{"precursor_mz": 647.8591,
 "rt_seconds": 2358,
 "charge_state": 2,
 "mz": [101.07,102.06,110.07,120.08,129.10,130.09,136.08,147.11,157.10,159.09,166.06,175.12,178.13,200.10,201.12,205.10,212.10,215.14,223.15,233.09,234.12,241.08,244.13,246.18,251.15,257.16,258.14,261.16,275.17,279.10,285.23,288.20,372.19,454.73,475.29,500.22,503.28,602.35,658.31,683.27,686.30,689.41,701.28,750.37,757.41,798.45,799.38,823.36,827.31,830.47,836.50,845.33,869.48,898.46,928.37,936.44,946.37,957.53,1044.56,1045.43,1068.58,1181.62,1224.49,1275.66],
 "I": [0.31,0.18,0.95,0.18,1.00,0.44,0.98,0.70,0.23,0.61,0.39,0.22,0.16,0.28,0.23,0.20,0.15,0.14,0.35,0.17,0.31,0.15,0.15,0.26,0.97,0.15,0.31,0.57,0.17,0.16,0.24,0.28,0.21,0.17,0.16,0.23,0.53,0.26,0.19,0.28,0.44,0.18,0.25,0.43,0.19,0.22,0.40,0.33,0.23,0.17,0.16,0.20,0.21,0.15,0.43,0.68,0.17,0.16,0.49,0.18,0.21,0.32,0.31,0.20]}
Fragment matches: 147.11 (y1); 246.18 (y2); 957.53 (y7); 1044.56 (y8); 1181.62 (y9); 251.15 (b2); 750.37 (b6); 936.44 (b7); 129.10 (y1-H2O); 130.09 (y1-NH3); 223.15 (a2); 500.22 (internal-HSFQ); 101.07 (imm(Q)); 110.07 (imm(H)); 120.08 (imm(F)); 159.09 (imm(W))
Best candidate: LHSFQHWLVK
Posterior probability: 99%
Runners-up: -
Elemental formula: C63H91N17O13
Precursor error: +4.2 ppm
Bonds covered: 7 of 9
Observed mass: 1293.704 Da
Order not shown by the fragments: F4-H6

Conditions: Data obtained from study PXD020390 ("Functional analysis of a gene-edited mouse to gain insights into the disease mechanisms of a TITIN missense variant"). The sample is from Mus musculus. Recorded for this sample: material: heart. The peptides result from digestion with trypsin. The spectra were recorded on Q Exactive.